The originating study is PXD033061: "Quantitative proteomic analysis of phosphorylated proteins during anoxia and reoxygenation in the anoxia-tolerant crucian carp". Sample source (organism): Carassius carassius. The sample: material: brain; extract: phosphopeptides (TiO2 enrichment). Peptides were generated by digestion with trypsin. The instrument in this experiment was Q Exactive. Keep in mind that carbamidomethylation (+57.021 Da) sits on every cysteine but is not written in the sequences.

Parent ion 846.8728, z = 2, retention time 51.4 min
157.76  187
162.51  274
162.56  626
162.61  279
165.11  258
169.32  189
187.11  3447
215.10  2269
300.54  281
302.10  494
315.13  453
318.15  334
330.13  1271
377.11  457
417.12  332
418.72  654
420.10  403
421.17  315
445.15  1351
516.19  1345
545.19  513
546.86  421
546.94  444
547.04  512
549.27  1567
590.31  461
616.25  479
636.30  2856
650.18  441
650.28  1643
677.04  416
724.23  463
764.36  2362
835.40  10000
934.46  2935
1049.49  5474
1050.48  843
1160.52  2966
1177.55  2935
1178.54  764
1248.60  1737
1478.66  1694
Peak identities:
y4	549.27
y5 +S	636.30
y6 +Q	764.36
y7 +A	835.40
y8 +V	934.46
y9 +D	1049.49
y10 +Q	1177.55
y11 +A	1248.60
b2 +DV	215.10
b3 +D	330.13
b4 +D	445.15
b5 +A	516.19
y10-NH3	1160.52
a2	187.11
internal-DDA	302.10
internal-DAQ	315.13
internal-SCE	377.11
Assignment: DVDDAQDVAQSCEIK, very high, 99%
Chemical formula: C67H109N19O30S | Monoisotopic mass: 1691.7308 Da | Mass error: +0.1 ppm | Intensity explained: 77% | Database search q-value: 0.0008 | Protein: Thioredoxin (txna, A0A6P6N8X2) | Specificity: one end was not made by the enzyme